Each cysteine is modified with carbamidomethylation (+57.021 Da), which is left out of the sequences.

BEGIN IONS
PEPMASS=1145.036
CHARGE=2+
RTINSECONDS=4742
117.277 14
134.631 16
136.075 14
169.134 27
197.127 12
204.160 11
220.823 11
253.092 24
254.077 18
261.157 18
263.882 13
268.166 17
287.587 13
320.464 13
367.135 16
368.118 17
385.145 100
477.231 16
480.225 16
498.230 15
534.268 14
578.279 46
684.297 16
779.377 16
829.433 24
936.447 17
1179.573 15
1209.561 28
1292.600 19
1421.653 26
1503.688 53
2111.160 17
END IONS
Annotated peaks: 385.145: b3 | 578.279: y5 | 1421.653: y12 | 253.092: b2-H2O | 1292.600: y11 | 254.077: b2-NH3 | 261.157: y2 | 368.118: b3-NH3 | 936.447: y8 | 477.231: y4 | 367.135: b3-H2O | 480.225: b4-H2O | 684.297: b6 | 498.230: b4
Suggested sequence: [+42.0106]-NNNIDAAIENIENMLTSENK (very low, 35%)

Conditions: In terms of species, the sample is from Homo sapiens. Conditions of this sample: run type: fraction series; material: kidney cortex biopsy, pooled; fraction: gel slice 06. Peptides were generated by digestion with trypsin. Spectra were acquired on Q Exactive HF.